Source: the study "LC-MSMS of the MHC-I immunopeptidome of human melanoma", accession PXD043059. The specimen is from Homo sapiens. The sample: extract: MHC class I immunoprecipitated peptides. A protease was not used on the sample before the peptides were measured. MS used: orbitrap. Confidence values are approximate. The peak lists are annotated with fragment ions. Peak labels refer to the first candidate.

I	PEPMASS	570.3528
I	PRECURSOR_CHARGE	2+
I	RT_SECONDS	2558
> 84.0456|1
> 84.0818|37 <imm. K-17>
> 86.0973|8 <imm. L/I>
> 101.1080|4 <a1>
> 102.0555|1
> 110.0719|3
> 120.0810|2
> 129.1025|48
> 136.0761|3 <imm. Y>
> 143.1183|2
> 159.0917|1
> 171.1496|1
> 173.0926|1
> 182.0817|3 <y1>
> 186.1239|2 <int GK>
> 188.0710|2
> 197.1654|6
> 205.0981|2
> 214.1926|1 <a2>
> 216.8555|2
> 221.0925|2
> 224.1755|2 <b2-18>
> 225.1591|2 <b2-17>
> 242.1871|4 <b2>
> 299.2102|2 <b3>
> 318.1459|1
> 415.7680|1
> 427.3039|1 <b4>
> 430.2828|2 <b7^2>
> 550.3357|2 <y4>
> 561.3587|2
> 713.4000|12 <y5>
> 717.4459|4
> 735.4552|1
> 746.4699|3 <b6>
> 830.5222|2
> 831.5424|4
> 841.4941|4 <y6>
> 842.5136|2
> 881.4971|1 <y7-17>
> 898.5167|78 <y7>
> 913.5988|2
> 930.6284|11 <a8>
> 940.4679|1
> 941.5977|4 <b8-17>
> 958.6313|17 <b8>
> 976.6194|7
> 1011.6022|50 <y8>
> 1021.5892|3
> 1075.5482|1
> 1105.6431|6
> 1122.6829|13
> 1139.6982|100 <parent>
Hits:
1. KLGKYRIVY - almost certain, 99%
PTMs: none
Chemical formula: C55H90N14O12
Theoretical neutral mass: 1138.6863 Da
Mass error: +4.2 ppm
Protein match: Bifunctional 3'-5' exonuclease/ATP-dependent helicase WRN (WRN, Q14191)
Protein positions: 632-640
Order not shown by the fragments: none